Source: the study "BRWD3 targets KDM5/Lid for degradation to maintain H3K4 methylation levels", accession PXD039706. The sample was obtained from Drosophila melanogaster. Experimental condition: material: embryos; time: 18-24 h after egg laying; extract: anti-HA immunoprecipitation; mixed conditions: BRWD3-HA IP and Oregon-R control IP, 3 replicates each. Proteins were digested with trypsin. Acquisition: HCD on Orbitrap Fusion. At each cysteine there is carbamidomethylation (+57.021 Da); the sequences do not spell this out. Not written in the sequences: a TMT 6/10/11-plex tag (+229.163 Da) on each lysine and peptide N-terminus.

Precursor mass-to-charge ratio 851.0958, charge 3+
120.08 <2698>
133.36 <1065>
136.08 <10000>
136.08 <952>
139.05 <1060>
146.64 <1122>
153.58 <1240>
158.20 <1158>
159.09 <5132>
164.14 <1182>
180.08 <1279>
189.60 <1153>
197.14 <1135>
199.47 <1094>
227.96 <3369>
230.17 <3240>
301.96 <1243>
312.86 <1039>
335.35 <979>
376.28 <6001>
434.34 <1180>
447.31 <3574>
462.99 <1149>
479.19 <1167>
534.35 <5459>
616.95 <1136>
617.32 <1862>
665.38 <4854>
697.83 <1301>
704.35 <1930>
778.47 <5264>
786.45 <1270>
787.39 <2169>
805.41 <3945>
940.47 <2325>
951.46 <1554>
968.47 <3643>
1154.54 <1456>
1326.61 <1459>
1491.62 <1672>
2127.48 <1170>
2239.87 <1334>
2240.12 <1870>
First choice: NSWSTYWGNDGYILMSAK
Match confidence: 99%
Chemical formula: C111[13C]8H173N25[15N]2O33S | Matched intensity: 62% | Bond coverage: 10 of 17 | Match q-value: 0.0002 | From protein: 26-29kD-proteinase (CtsK1, Q9V3U6) | Taxon: Drosophila melanogaster | Measured neutral mass: 2550.266 Da
Explained peaks: imm. Y at 136.08; imm. W at 159.09; whole tag at 230.17; y(1) at 376.28; y(2) at 447.31; y(3) at 534.35; b(3) at 617.32; y(4) at 665.38; b(4) at 704.35; y(5) at 778.47; b(5)-H2O at 787.39; b(5) at 805.41; a(6) at 940.47; b(6) at 968.47; b(7) at 1154.54